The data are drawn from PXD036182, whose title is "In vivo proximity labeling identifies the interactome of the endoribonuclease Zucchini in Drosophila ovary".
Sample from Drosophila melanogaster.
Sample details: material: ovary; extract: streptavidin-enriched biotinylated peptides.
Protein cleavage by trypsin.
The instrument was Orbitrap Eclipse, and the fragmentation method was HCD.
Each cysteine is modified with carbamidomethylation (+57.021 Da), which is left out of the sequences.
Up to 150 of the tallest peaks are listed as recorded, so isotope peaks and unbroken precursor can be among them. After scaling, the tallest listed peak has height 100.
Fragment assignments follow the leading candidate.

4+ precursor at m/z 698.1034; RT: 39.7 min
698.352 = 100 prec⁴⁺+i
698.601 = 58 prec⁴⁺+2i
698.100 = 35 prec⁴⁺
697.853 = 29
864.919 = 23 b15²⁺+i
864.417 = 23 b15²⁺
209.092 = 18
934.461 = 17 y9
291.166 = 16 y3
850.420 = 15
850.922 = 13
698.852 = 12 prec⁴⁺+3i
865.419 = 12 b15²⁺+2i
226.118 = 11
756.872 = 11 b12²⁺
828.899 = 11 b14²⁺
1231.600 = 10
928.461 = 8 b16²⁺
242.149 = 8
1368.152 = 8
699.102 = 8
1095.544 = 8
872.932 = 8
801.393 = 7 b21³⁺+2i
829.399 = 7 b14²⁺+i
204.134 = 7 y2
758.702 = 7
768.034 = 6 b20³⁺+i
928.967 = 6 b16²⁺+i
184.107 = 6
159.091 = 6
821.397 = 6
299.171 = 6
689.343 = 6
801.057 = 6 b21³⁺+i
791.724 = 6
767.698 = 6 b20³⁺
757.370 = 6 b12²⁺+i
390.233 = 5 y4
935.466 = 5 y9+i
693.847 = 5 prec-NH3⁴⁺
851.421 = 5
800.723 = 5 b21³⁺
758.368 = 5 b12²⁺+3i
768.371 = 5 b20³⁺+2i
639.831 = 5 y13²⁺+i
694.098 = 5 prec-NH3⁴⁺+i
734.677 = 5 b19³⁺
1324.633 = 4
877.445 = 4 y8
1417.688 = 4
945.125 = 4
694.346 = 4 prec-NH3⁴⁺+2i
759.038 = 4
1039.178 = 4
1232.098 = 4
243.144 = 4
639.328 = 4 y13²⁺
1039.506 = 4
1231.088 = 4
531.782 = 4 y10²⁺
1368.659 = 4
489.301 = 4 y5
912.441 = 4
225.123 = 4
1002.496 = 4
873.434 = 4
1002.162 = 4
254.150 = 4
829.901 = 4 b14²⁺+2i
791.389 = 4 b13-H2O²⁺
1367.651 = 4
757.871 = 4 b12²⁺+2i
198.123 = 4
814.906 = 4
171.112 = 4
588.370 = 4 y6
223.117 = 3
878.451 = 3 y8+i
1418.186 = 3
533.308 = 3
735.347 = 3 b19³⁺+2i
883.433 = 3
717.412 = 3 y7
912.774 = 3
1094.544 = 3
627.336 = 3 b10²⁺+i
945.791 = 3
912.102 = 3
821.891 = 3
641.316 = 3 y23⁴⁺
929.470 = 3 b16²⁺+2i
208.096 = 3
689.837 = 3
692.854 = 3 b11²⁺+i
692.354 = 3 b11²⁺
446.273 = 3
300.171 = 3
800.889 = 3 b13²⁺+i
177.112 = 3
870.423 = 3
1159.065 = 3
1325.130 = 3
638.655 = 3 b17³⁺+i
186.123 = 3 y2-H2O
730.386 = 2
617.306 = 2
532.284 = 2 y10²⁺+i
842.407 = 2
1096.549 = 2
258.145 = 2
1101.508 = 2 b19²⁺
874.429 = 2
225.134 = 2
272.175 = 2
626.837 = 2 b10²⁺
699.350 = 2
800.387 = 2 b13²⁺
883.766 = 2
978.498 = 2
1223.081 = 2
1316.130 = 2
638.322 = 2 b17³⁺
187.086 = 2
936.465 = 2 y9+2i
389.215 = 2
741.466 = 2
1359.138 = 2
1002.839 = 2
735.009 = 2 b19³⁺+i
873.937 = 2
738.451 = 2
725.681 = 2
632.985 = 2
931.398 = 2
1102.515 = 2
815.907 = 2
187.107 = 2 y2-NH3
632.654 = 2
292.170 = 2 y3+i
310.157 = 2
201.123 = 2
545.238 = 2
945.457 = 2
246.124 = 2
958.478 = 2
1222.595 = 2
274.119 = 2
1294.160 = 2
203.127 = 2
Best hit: RACYGVLRYIMESGAKGCEVVVSGK, firm
Modifications: only the fixed ones; Elemental formula: C119H197N35O36S3; Calculated mass: 2788.3823 Da; Precursor error: +0.8 ppm